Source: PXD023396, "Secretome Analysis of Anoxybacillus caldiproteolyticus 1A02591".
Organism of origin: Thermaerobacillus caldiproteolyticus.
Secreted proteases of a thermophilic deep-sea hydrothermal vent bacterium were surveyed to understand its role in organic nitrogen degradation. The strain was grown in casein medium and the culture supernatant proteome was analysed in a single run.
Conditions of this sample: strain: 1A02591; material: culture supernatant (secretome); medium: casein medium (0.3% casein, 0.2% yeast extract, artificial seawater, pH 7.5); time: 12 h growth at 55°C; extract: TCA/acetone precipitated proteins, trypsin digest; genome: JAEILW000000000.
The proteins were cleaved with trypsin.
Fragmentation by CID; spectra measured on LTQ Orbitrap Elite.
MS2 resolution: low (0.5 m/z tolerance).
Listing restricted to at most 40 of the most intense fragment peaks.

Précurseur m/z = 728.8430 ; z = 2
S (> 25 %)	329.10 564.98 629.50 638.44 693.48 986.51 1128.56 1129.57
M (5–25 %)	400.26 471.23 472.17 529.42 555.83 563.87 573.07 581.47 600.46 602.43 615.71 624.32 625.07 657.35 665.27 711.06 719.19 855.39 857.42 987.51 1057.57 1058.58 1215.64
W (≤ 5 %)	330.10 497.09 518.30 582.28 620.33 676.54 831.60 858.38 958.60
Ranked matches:
1. GAIDDKGPTMAAFY (0.99)
PTMs: none; Elemental formula: C65H97N15O21S; Calculated monoisotopic mass: 1455.6704 Da; Precursor mass error: +0.7 ppm; Explained intensity: 61%; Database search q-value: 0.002; Protein's organism: Thermaerobacillus caldiproteolyticus; Precursor neutral mass: 1455.671 Da
What each peak is:
| m/z | ion |
|---|---|
| 1128.56 | b12 |
| 638.44 | b13(2+) |
| 986.51 | b10 |
| 329.10 | y2 |
| 1129.57 | b12 isotope |
| 564.98 | b12(2+) |
| 1057.57 | b11 |
| 555.83 | b12-18(2+) |
| 600.46 | b6 |
| 987.51 | b10 isotope |
| 471.23 | y4 |
| 855.39 | b9 |
| 1058.58 | b11 isotope |
| 529.42 | b11(2+) |
| 602.43 | y5 |
| 857.42 | y8 |
| 1215.64 | y11 |
| 657.35 | b7 |
| 400.26 | y3 |
| 958.60 | a10 |
| 858.38 | y8 isotope |